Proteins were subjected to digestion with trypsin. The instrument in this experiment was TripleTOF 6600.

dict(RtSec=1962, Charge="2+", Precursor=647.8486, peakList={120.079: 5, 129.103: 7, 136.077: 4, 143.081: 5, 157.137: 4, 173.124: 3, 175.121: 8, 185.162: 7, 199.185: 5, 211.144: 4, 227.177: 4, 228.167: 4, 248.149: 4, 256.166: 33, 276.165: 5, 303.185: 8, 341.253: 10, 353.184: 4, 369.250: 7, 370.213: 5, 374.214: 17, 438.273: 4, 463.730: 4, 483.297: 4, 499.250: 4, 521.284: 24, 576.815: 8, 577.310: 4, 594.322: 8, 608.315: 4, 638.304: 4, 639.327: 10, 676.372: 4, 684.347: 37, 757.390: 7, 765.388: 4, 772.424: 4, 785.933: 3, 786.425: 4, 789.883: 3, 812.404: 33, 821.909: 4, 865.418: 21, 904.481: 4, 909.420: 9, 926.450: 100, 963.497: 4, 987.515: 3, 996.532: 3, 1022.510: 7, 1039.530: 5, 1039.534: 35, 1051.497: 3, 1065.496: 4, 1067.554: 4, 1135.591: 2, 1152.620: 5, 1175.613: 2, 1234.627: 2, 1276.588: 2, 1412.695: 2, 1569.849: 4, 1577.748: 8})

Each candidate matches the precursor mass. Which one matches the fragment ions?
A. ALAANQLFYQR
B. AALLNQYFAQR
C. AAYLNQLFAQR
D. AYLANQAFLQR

Choose B, AALLNQYFAQR. Matched b and y ions per candidate: 3 for A, 14 for B, 6 for C and 1 for D.

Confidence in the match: high, 99%
Ion assignments: 175.121 -> y1; 374.214 -> y3; 521.284 -> y4; 684.347 -> y5; 812.404 -> y6; 926.450 -> y7; 463.730 -> y7^2; 1039.530 -> y8; 1152.620 -> y9; 576.815 -> y9^2; 143.081 -> b2; 256.166 -> b3; 369.250 -> b4; 483.297 -> b5; 909.420 -> y7-NH3; 1022.510 -> y8-NH3; 1135.591 -> y9-NH3; 594.322 -> b6-NH3; 757.390 -> b7-NH3; 228.167 -> a3; 341.253 -> a4; 639.327 -> p-NH3^2; 227.177 -> internal LL; 120.079 -> Imm-F; 136.077 -> Imm-Y